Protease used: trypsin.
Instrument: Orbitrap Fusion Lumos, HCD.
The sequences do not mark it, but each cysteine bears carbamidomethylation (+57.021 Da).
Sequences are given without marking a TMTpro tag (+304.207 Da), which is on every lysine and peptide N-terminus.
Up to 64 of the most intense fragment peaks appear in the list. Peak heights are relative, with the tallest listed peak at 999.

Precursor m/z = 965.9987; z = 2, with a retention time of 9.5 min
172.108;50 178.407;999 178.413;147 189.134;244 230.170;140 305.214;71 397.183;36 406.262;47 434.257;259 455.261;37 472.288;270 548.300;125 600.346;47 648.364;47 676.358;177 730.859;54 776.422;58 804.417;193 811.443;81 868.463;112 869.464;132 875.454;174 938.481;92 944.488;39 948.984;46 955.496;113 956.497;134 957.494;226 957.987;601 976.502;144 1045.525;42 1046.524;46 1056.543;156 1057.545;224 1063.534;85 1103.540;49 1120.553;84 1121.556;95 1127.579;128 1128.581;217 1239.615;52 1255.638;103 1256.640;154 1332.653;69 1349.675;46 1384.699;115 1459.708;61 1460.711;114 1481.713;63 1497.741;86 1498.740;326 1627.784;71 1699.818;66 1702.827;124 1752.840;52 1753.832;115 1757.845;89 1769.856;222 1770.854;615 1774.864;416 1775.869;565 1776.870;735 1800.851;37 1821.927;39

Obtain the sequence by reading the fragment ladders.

Precursor at m/z 965.9987 and 2+, hence neutral mass 1929.983 Da.

The y series is read from the C-terminus and starts from water plus a proton (19.018):
y(n) 189.134: +170.116 = perhaps A + V, or G + L/I (order unknown)
y(n) 472.288: +283.154 = an open gap
y(n) 600.346: +128.058 = Q
y(n) 811.443: +211.097 = perhaps N + P (order unknown)
y(n) 868.463: +57.020 = G
y(n) 955.496: +87.033 = S
y(n) 1056.543: +101.047 = T
y(n) 1127.579: +71.036 = A
y(n) 1255.638: +128.059 = Q
y(n) 1497.741: +242.103 = perhaps N + Q (order unknown)
From the final y ion to the full peptide (MH+): 433.25 = E with the terminal +304.21

b ladder, starting at 1.007 for a proton, read from the N-terminus:
b1 434.257: +433.250 = E with the terminal +304.21
b2 548.300: +114.043 = N
b3 676.358: +128.058 = Q
b4 804.417: +128.059 = Q
b5 875.454: +71.037 = A
b6 976.502: +101.048 = T
b7 1063.534: +87.032 = S
b8 1120.553: +57.019 = G
b(n) 1459.708: +339.155 = an open gap

Partial sequence: ENQQATSG{211.097}Q{283.154}{170.116}.

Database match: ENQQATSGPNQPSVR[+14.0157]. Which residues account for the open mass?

- PN: calculated 211.096, observed 211.097
- PSV: calculated 283.153, observed 283.154
- R[+14.0157]: calculated 170.117, observed 170.116
Calculated mass 1929.983 Da; observed 1929.983 Da.

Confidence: 0.90
Marked peaks: {"172.11": "y1-NH3+", "189.13": "y1+", "305.21": "cleaved tag", "397.18": "internal GPNQ", "406.26": "a1+", "434.26": "b1+", "455.26": "y4-NH3+", "472.29": "y4+", "548.30": "b2+", "600.35": "y5+", "648.36": "a3+", "676.36": "b3+", "776.42": "a4+", "804.42": "b4+", "811.44": "y7+", "868.46": "y8+", "875.45": "b5+", "955.50": "y9+", "956.50": "y9+ iso1", "957.49": "precursor-NH3++", "976.50": "b6+", "1045.53": "b7-H2O+", "1046.52": "b7-H2O+ iso1", "1056.54": "y10+", "1063.53": "b7+", "1120.55": "b8+", "1121.56": "b8+ iso1", "1127.58": "y11+", "1255.64": "y12+", "1256.64": "y12+ iso1", "1459.71": "b11+", "1497.74": "y14+"}